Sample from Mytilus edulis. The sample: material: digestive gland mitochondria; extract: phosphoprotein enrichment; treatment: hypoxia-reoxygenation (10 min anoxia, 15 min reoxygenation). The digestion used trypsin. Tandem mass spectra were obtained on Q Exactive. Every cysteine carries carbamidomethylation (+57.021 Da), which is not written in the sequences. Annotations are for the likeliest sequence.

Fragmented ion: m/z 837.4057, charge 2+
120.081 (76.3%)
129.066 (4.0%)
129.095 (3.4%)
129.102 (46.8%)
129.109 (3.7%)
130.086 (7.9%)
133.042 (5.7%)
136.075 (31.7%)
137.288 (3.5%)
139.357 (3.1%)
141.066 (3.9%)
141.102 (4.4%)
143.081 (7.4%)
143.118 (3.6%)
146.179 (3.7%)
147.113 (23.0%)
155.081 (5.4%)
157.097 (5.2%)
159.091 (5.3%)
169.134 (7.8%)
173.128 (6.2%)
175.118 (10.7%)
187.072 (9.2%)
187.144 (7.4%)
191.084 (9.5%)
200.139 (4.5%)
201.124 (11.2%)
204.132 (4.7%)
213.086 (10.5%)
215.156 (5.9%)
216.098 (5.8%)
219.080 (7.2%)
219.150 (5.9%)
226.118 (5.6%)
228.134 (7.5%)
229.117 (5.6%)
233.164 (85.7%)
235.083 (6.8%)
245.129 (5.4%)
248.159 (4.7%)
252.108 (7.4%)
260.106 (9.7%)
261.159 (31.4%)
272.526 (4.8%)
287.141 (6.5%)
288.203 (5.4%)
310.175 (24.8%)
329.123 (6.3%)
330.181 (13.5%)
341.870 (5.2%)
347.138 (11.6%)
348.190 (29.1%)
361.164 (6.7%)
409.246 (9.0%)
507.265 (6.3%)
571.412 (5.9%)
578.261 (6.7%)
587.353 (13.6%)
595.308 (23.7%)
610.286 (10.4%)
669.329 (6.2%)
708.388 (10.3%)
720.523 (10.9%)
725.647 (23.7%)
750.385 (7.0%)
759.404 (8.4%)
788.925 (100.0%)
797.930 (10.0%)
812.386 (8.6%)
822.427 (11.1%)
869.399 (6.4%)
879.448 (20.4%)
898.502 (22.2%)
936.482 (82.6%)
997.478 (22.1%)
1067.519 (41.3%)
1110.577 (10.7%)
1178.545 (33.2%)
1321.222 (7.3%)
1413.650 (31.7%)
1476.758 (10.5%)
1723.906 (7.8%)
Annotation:
y1 147.11
y2 310.18
y3 409.25
y5 595.31
y6 708.39
y7 822.43
y8 879.45
y9 936.48
y10 1067.52
y13 1413.65
b2 261.16
b3 348.19
y1-H2O 129.10
y1-NH3 130.09
y11-NH3 1178.55
b3-H2O 330.18
a2 233.16
internal-IS-CO 173.13
internal-GE 187.07
internal-SM-CO 191.08
internal-NL-CO 200.14
internal-IS 201.12
internal-SM 219.08
internal-NL 228.13
internal-EV 229.12
internal-MQ 260.11
internal-SMQ 347.14
imm. F 120.08
imm. Y 136.08
Match: FISMQMGGNLGEVYK, 99%
Modified residues: none
Molecular formula: C74H116N18O22S2
Calculated monoisotopic mass: 1672.7953 Da
Intensity explained: 59%
Bonds covered: 11 of 14
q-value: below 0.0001
Residues the ladder does not order: F1-I2, M4-Q5, G11-E12